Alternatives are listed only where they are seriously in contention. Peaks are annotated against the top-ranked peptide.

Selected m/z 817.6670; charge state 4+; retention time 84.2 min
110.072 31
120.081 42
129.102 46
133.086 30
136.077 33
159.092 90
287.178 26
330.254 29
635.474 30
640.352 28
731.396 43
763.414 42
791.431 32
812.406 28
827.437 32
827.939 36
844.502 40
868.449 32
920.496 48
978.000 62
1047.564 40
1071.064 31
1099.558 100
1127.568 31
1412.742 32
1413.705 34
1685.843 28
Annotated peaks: 731.396 -> y6 | 844.502 -> y7 | 1412.742 -> y12 | 763.414 -> y13(2+) | 827.437 -> y14(2+) | 920.496 -> y16(2+) | 978.000 -> y17(2+) | 1071.064 -> y18(2+) | 1099.558 -> y19(2+) | 1127.568 -> b11 | 868.449 -> b8-18 | 110.072 -> immonium H | 159.092 -> immonium W | 827.939 -> y14(2+)+i
Peptide: VSVAQIC[Carbamidomethyl]QALGWDSVQLSAC[Carbamidomethyl]HLLTDVLQR
Confidence in the match: 0.90
Error: -4.6 ppm
Matched intensity: 60%
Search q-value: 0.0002
Precursor neutral mass: 3266.639 Da
Order taken from the database: V1-L10, S14-V15, S18-L22, T24-R29

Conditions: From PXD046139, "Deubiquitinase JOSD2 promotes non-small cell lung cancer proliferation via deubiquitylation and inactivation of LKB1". Source organism: Homo sapiens. The study asks how the deubiquitinase JOSD2 promotes non-small cell lung cancer growth, and it identifies LKB1 as a substrate whose kinase activity JOSD2 suppresses. Sample details: material: cell lysate affinity pull-down. Digest: trypsin. Instrument: Q Exactive Plus; fragmentation: HCD.